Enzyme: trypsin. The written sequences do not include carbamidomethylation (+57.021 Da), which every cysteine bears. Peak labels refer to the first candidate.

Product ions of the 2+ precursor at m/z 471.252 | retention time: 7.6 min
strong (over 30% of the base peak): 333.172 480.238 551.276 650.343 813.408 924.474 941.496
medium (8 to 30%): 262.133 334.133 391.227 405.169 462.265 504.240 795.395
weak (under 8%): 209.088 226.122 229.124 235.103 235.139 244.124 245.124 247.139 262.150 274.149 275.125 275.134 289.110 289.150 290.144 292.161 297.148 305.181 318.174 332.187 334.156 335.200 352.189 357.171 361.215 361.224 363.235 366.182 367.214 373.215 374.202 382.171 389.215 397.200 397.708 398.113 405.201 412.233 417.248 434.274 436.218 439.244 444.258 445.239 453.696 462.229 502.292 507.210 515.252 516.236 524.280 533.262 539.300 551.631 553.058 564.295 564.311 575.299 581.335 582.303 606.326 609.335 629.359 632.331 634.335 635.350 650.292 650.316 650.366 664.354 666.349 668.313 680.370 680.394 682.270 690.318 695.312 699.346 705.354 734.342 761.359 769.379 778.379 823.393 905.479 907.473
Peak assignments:
262.133 → y2 +DK
333.172 → y3 +A
480.238 → y4 +F
551.276 → y5 +A
650.343 → y6 +V
813.408 → y7 +Y
292.161 → b2 +KY
391.227 → b3 +V
462.265 → b4 +A
609.335 → b5 +F
680.370 → b6 +A
795.395 → b7 +D
244.124 → y2-H2O
462.229 → y4-H2O
533.262 → y5-H2O
632.331 → y6-H2O
274.149 → b2-H2O
275.134 → b2-NH3
373.215 → b3-H2O
374.202 → b3-NH3
444.258 → b4-H2O
445.239 → b4-NH3
778.379 → b7-NH3
363.235 → a3
434.274 → a4
581.335 → a5
941.496 → precursor
290.144 → int AFA
334.133 → int FAD
389.215 → int VAFA
405.169 → int AFAD
Hits: {"KYVAFADK": 0.99}
Chemical formula: C45H68N10O12
Calculated mass: 940.5018 Da
Bond coverage: 7 of 7
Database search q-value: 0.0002
Measured neutral mass: 940.489 Da
Residues whose order the peaks leave open: none